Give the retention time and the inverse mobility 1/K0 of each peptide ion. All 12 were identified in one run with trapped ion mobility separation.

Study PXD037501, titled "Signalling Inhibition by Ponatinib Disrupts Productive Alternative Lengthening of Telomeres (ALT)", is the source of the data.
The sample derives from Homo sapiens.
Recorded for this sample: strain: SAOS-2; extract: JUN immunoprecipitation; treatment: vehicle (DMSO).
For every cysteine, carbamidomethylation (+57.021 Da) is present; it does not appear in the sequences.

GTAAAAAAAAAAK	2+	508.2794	14.9	0.847
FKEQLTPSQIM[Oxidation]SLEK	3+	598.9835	42.6	0.763
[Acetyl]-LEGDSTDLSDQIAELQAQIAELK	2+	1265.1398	89.7	1.236
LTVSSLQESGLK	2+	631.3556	39.7	0.900
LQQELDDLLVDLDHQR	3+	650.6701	76.3	0.877
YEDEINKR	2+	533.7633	9.8	0.808
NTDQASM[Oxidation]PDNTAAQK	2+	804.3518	10.4	0.952
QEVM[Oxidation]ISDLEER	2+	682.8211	36.1	0.921
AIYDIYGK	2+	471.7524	37.2	0.775
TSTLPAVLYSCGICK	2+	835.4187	61.2	1.008
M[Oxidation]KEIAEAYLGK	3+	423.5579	23.8	0.758
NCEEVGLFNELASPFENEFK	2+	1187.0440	85.0	1.186